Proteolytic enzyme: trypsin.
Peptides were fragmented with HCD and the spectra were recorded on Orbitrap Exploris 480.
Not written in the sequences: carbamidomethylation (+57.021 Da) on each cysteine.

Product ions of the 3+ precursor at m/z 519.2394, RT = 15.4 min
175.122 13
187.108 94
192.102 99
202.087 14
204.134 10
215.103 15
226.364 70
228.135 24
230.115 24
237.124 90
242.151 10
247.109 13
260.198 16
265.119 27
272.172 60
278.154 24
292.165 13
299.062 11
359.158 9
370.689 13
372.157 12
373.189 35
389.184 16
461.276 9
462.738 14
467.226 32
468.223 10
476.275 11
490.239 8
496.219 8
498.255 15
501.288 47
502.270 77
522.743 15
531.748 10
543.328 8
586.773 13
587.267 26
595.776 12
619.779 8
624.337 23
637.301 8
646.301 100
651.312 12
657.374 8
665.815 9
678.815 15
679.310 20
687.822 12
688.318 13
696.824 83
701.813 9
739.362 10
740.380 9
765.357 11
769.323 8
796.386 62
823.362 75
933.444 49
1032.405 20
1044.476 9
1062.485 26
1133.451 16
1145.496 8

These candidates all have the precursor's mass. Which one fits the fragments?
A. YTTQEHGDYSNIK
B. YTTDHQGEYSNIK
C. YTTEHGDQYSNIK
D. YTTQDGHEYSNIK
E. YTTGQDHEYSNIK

The peptide is YTTQEHGDYSNIK (A). Looking at matched b and y ions, we get 13 for A, 7 for B, 7 for C, 9 for D and 7 for E.

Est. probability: 99%
Matched peaks: 260.198: y2; 461.276: y4; 624.337: y5; 739.362: y6; 796.386: y7; 933.444: y8; 467.226: y8(2+); 1062.485: y9; 531.748: y9(2+); 595.776: y10(2+); 646.301: y11(2+); 696.824: y12(2+); 265.119: b2; 1044.476: y9-18; 522.743: y9-18(2+); 586.773: y10-18(2+); 587.267: y10-17(2+); 637.301: y11-18(2+); 687.822: y12-18(2+); 688.318: y12-17(2+); 247.109: b2-18; 372.157: b6-17(2+); 237.124: a2; 228.135: internal NI; 230.115: internal TQ; 359.158: internal TQE; 496.219: internal TQEH